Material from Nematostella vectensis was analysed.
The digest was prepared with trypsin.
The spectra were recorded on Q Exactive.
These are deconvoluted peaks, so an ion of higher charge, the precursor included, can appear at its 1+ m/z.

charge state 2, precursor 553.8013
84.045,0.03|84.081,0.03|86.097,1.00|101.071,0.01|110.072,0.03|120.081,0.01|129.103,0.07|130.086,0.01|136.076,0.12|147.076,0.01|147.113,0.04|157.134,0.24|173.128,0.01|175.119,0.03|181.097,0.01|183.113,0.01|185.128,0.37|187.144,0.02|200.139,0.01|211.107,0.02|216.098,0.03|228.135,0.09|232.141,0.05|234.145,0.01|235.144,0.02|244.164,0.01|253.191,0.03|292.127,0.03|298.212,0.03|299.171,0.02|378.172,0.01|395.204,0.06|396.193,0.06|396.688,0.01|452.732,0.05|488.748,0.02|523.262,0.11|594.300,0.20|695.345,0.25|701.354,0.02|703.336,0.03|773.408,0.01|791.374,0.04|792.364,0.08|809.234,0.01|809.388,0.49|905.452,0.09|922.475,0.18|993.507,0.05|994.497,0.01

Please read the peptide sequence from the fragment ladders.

The precursor ion (m/z 553.8013, charge 2+) has a neutral mass of 1105.588 Da.

y series, C-terminal residue first, counted from water plus a proton (19.018):
y1 175.119: +156.101 = R
y2 232.141: +57.022 = G
y3 395.204: +163.063 = Y
y4 523.262: +128.058 = Q
y5 594.300: +71.038 = A
y6 695.345: +101.045 = T
y7 809.388: +114.043 = N
y8 922.475: +113.087 = L/I
y9 993.507: +71.032 = A
Step from the last y ion to MH+: 113.09 = L/I

The b series goes from the N-terminus, and its starting value is a proton (1.007):
b2 185.128: +184.121 = tentatively A + L/I, order unknown
b3 298.212: +113.084 = L/I

We match the spectrum to LAINTAQYGR, calculated mass 1105.588 Da. Caveat: nothing in these steps tells L from I.

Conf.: 0.99
Interpreted peaks: {"84.045": "Imm-Q-NH3", "86.097": "Imm-L/I", "101.071": "Imm-Q", "136.076": "Imm-Y", "157.134": "a2", "175.119": "y1", "185.128": "b2", "200.139": "internal IN-CO", "216.098": "internal NT", "228.135": "internal IN", "232.141": "y2", "292.127": "internal QY", "298.212": "b3", "299.171": "internal AIN", "395.204": "y3", "396.193": "y7-H2O(2+)", "396.688": "y7-NH3(2+)", "452.732": "y8-H2O(2+)", "488.748": "y9-NH3(2+)", "523.262": "y4", "594.300": "y5", "695.345": "y6", "791.374": "y7-H2O", "792.364": "y7-NH3", "809.388": "y7", "905.452": "y8-NH3", "922.475": "y8", "993.507": "y9"}